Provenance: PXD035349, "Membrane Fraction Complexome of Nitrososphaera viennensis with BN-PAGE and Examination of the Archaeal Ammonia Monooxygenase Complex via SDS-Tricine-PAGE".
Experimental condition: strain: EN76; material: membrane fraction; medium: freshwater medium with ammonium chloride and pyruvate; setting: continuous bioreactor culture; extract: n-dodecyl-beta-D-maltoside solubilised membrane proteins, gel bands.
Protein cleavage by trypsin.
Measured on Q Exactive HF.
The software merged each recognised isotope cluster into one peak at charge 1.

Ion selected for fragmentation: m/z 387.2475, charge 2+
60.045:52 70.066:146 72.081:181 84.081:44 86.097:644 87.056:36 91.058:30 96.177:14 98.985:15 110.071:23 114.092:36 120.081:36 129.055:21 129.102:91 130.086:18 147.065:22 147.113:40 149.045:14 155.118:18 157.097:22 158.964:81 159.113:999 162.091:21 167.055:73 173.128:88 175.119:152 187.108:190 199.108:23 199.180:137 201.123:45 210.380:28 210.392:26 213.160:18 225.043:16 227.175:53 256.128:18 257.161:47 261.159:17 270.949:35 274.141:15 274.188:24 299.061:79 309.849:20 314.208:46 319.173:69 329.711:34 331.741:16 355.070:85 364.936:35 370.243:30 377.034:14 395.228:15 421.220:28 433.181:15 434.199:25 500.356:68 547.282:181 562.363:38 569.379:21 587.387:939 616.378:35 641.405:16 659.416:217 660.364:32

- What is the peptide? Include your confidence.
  {"SVSILVR": 0.90}

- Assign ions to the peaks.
  175.12,y1
274.19,y2
500.36,y4
587.39,y5
187.11,b2
274.14,b3
257.16,y2-NH3
370.24,y3-NH3
569.38,y5-H2O
256.13,b3-H2O
60.05,a1
159.11,a2
173.13,internal SI-CO
199.18,internal IL-CO
201.12,internal SI
213.16,internal LV
227.18,internal IL
314.21,internal SIL
72.08,imm V
86.10,imm L/I

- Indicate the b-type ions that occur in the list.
  b2 and b3.

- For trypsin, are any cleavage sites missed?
  No, none.

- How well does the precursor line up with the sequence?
  That is an error of -0.3 ppm, since the calculated m/z is 387.2476.

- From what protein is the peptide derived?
  Archaeal thermosome (ths4, A0A060HLU1), residues 371 to 377.